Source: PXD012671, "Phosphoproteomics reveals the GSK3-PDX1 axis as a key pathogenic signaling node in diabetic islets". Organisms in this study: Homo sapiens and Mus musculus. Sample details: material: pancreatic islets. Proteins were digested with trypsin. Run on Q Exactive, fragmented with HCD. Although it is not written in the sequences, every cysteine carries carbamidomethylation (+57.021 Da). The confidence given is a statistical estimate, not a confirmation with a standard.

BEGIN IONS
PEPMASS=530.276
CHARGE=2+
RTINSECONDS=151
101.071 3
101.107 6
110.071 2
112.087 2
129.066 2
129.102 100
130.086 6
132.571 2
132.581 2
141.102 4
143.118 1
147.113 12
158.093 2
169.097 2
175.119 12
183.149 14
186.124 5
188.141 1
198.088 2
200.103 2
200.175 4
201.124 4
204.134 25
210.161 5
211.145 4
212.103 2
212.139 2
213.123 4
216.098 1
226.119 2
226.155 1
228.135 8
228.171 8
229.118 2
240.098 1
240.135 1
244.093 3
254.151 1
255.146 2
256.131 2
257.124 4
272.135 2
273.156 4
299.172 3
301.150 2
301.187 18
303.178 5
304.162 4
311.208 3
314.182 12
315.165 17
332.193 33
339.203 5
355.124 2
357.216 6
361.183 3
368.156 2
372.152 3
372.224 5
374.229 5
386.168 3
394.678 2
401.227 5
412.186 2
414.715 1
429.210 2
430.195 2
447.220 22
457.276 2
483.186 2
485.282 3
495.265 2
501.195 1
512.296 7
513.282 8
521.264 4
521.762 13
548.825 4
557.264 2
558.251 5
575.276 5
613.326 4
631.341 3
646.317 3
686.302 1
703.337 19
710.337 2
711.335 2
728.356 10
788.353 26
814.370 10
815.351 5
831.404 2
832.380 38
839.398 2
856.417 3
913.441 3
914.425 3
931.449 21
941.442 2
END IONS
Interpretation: KVEGAQN[Deamidated]QGK
Reliability: 99%
Modified residues: deamidation on N7 | Calculated mass: 1058.5356 Da | Cleavages seen: 9 of 9 | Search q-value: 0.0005 | Source protein: Ribosome-binding protein 1 (RRBP1, Q9P2E9) | Organism: Homo sapiens
Fragment matches: 101.071 -> immonium Q | 101.107 -> a1 | 129.066 -> GA internal | 129.102 -> y1-H2O | 130.086 -> y1-NH3 | 147.113 -> y1 | 186.124 -> y2-H2O | 200.103 -> AQ internal | 200.175 -> a2 | 201.124 -> VE-CO internal | 204.134 -> y2 | 210.161 -> b2-H2O | 211.145 -> b2-NH3 | 216.098 -> QN[Deamidated]-CO internal | 228.171 -> b2 | 229.118 -> VE internal | 244.093 -> QN[Deamidated] internal | 257.124 -> GAQ internal | 314.182 -> y3-H2O | 315.165 -> y3-NH3 | 332.193 -> y3 | 339.203 -> b3-H2O | 357.216 -> b3 | 372.152 -> QN[Deamidated]Q internal | 386.168 -> EGAQ internal | 429.210 -> y4-H2O | 430.195 -> y4-NH3 | 447.220 -> y4 | 521.264 -> parent-H2O 2+ | 521.762 -> parent-NH3 2+ | 558.251 -> y5-NH3 | 575.276 -> y5 | 613.326 -> b6 | 646.317 -> y6 | 703.337 -> y7 | 711.335 -> b7-NH3 | 728.356 -> b7 | 814.370 -> y8-H2O | 815.351 -> y8-NH3 | 832.380 -> y8 | 839.398 -> b8-NH3 | 856.417 -> b8 | 913.441 -> b9 | 914.425 -> y9-NH3 | 931.449 -> y9